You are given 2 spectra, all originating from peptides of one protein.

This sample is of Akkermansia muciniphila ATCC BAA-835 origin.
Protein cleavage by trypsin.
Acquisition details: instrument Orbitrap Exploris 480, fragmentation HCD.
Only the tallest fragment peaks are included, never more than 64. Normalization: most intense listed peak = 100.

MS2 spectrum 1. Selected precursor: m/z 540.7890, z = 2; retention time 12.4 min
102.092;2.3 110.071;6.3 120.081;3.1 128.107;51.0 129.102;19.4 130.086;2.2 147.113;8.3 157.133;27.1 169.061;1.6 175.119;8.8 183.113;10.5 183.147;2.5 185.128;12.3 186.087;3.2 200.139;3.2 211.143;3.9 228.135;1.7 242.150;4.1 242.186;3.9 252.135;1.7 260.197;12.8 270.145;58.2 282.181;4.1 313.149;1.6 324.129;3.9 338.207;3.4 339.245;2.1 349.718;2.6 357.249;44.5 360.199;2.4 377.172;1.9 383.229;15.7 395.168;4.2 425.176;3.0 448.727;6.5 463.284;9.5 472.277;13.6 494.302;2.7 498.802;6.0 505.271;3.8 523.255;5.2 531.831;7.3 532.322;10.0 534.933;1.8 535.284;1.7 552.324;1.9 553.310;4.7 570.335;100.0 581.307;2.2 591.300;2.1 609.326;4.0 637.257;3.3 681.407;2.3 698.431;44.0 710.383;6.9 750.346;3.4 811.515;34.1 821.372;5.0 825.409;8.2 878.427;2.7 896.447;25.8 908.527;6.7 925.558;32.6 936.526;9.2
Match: ALADTHPDLK - 0.99
Fragment assignments: a2 (157.133) | y8 (896.447) | y1-H2O (129.102) | y4 (472.277) | y2 (260.197) | b2 (185.128) | y1 (147.113) | y7 (825.409) | y6 (710.383) | y8++ (448.727) | immonium H (110.071) | b8 (821.372) | y2-H2O (242.186) | y9++ (505.271) | internal-ADTH (425.176) | y1-NH3 (130.086)

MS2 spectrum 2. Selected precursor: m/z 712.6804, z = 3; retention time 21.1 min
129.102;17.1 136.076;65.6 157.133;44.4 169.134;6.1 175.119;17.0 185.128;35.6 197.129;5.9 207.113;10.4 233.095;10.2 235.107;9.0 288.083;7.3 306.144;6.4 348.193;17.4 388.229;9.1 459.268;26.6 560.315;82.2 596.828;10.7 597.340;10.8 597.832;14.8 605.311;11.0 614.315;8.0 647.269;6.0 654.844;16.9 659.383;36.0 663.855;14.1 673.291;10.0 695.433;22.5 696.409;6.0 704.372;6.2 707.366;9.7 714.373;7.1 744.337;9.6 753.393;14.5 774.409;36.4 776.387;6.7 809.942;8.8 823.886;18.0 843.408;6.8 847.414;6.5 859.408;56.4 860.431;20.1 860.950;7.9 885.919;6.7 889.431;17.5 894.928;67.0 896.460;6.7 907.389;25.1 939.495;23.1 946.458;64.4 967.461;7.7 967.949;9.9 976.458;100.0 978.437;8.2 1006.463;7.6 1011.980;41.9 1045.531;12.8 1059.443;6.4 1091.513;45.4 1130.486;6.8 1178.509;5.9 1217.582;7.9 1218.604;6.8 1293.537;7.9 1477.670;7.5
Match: LAYAATRGDGDVGDDVTANVR - 0.99
Fragment assignments: y19++ (976.458) | y5 (560.315) | y18++ (894.928) | immonium Y (136.076) | y9 (946.458) | y17++ (859.408) | b11 (1091.513) | a2 (157.133) | y20++ (1011.980) | y7 (774.409) | y6 (659.383) | b2 (185.128) | y4 (459.268) | y16++ (823.886) | y8 (889.431) | b3 (348.193) | y1 (175.119) | y10 (1045.531) | internal-AY-CO (207.113) | y19-NH3++ (967.949) | y3 (388.229) | internal-AY (235.107) | y12 (1217.582) | y19-H2O++ (967.461) | internal-DGD (288.083) | y18-H2O++ (885.919) | internal-AYA (306.144)

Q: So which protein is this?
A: DNA ligase (ligA, B2UL69).

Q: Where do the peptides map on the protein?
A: LAYAATRGDGDVGDDVTANVR (177-197), ALADTHPDLK (583-592).

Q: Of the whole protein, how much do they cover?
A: 31/794 residues (4%).